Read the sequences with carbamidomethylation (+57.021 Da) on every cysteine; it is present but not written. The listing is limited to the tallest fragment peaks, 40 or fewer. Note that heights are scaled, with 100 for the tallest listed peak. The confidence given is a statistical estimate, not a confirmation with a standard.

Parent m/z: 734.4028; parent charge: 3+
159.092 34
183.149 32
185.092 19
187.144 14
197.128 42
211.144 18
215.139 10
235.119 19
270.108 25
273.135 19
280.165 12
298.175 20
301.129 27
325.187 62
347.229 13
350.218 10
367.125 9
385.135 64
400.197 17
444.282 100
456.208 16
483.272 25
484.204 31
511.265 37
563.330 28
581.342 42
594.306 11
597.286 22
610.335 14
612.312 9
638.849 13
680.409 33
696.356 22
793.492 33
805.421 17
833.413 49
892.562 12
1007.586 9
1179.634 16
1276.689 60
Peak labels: 347.229 is y3, 444.282 is y4, 581.342 is y5, 680.409 is y6, 793.492 is y7, 892.562 is y8, 1007.586 is y9, 1179.634 is y11, 1276.689 is y12, 638.849 is y12++, 215.139 is b2, 563.330 is y5-H2O, 197.128 is b2-H2O, 298.175 is b3-H2O, 187.144 is a2, 183.149 is PI-CO internal, 185.092 is PS internal, 211.144 is PI internal, 235.119 is HP internal, 270.108 is PGD internal, 273.135 is NW-CO internal, 301.129 is NW internal, 325.187 is PIN internal, 350.218 is IVH internal, 385.135 is PGDD internal, 400.197 is NWV internal, 484.204 is PGDDV internal, 511.265 is PINW internal, 597.286 is PGDDVI internal, 610.335 is PINWV internal, 159.092 is imm W
Best hit: ITTPINWVPGDDVIVHPSIK
Posterior probability: 0.99
Other possibilities: nothing close
PTMs: none
Calculated mass: 2200.1892 Da
Share of listed intensity explained: 84%
Bonds covered: 10 of 19
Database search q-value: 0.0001
From protein: Mitochondrial peroxiredoxin PRX1 (MMYC01_202536, A0A175W8P5)
Location: 178-197
Observed mass: 2200.187 Da

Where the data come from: The material is from Madurella mycetomatis. Sample conditions: strain: MM55; material: mycelia; treatment: iron limitation; time: 7 days; medium: iron-deplete yeast nitrogen base with glucose and glutamine, pH 6.5; extract: SDS lysate, FASP tryptic digest. Peptides were produced with trypsin as the protease. Peptides were fragmented with HCD and the spectra were recorded on Q Exactive.